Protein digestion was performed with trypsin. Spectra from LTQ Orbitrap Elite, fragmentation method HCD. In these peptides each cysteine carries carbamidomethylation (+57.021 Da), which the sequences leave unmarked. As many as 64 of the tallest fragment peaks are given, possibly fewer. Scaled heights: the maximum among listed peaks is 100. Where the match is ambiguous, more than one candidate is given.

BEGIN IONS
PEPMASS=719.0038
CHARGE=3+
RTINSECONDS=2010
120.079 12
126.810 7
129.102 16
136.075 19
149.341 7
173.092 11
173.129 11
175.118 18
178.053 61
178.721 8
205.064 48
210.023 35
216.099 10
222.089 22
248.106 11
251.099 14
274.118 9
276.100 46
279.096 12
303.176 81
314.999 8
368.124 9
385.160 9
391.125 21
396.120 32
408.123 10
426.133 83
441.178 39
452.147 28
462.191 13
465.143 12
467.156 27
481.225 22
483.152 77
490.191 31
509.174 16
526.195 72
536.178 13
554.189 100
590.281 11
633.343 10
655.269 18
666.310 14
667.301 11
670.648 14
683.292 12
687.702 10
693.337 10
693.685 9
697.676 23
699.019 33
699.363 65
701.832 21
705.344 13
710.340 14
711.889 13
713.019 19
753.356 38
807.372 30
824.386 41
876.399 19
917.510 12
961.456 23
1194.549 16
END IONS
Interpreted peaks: {"Imm-F": 120.079, "Imm-Y": 136.075, "y1": 175.118, "y2": 303.176, "y8(2+)": 481.225, "y5": 590.281, "b12(2+)": 666.310, "b13(2+)": 701.832, "y6": 753.356, "y14(2+)": 807.372, "y7": 824.386, "y8": 961.456, "b11": 1194.549}
Suggested sequence: FGISHGFM(+15.99)TTVHAYTADQR, 90%
Chemical formula: C95H139N27O29S | Precursor mass error: -2.6 ppm | Bonds covered: 7 of 18 | Order not fixed by the main ion series: F1-H5, G6-V11, T15-D17